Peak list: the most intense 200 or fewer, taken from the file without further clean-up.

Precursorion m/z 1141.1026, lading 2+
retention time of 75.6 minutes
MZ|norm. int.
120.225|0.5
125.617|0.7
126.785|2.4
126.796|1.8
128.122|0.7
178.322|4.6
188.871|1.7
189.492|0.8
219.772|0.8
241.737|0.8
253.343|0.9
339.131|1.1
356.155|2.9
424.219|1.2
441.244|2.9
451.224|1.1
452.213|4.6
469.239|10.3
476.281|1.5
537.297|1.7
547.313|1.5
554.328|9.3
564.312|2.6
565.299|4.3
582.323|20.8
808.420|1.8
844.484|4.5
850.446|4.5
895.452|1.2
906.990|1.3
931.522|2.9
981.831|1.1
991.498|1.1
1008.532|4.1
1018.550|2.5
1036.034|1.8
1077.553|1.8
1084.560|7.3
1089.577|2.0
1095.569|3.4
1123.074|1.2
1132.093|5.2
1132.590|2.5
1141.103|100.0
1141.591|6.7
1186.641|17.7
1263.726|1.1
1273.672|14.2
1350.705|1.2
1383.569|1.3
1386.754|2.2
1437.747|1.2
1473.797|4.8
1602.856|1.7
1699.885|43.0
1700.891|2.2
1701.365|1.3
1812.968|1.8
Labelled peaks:
476.281 → y4
547.313 → y5 +A
844.484 → y8 +PSL
931.522 → y9 +S
1018.550 → y10 +S
1089.577 → y11 +A
1186.641 → y12 +P
1273.672 → y13 +S
1386.754 → y14 +L
1473.797 → y15 +S
1699.885 → y17 +PE
850.446 → y17^2+
1812.968 → y18 +I
906.990 → y18^2+
1036.034 → y21^2+ +GSN
1084.560 → y22^2+ +P
469.239 → b5
582.323 → b6 +I
808.420 → b8 +PE
895.452 → b9 +S
1008.532 → b10 +L
1095.569 → b11 +S
1350.705 → b14 +PAS
451.224 → b5-18
452.213 → b5-17
564.312 → b6-18
565.299 → b6-17
991.498 → b10-17
1077.553 → b11-18
441.244 → a5
554.328 → a6
1132.093 → prec-18^2+
1141.103 → prec^2+
356.155 → int PGSN
1132.590 → prec-18^2+ 13C
1700.891 → y17 13C
Call: LPGSNIPESLSPASSPSLASLTR (0.99)
Mods: none; Chemical formula: C98H165N27O35; Error: -2.4 ppm; Intensity explained: 89%; Bond coverage: 14 of 22; Protein match: ubiquitinyl hydrolase 1 (FGENESH: predicted gene_1.391, A0A0K3C7S1); Position in protein: 2-24; Measured neutral mass: 2280.191 Da

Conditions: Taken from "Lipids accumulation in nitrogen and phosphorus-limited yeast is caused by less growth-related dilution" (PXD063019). The study covers Yarrowia lipolytica and Rhodotorula toruloides. Experimental condition: strain: IFO0880; material: cells; method: label-free data-dependent acquisition, Orbitrap Fusion Lumos. Digestion was done with trypsin. Note that fragmentation was by HCD.